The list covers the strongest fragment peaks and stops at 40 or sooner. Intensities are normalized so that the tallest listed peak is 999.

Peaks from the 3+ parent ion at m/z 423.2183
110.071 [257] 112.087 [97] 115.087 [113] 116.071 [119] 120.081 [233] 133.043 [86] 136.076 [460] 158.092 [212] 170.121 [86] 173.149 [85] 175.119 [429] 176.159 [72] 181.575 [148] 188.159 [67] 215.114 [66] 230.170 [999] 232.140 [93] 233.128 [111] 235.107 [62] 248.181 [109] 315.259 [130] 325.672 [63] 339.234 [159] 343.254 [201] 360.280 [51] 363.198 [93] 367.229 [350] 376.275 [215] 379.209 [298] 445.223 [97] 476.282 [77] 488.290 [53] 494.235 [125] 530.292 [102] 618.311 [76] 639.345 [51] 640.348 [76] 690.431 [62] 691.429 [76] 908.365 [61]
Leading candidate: [+229.1629]-LC[+57.0215]DRDFGR
Estimated confidence: confident
Modified residues: a TMT 6/10/11-plex tag on the N-terminus and carbamidomethylation on C2; Monoisotopic mass: 1266.6342 Da; Precursor mass error: -0.9 ppm; Matched intensity: 52%; Bond coverage: 6 of 7; Protein match: Leucine-rich repeat-containing protein 73 (Lrrc73, B2RWC4); Position in protein: 40-47; Organism: Mus musculus; Neutral mass: 1266.633 Da; Residues the ladder does not order: C2-D3
Fragment ions: immonium R-NH3 = 112.09; immonium F = 120.08; immonium C(cam) = 133.04; y1-NH3 = 158.09; y1 = 175.12; y2-NH3 = 215.11; tag ion = 230.17; y2 = 232.14; a1 = 315.26; y5 2+ = 325.67; b1 = 343.25; y3 = 379.21; b5 2+ = 445.22; y4 = 494.24; b3 = 618.31; y7-NH3 = 908.37

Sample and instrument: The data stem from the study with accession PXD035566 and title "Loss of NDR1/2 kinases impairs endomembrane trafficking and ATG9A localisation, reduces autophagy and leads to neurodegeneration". organism=Mus musculus. Sample details: strain: C57BL/6J background; material: hippocampus; time: postnatal day 20; extract: total proteome (phospho-enrichment flow-through), high-pH reversed-phase fraction; tmt mix: 5 control and 5 Ndr1/2 double knockout hippocampi; fraction: high-pH fraction 4. The enzyme used for digestion was trypsin. Fragmentation by HCD; spectra measured on Orbitrap Eclipse.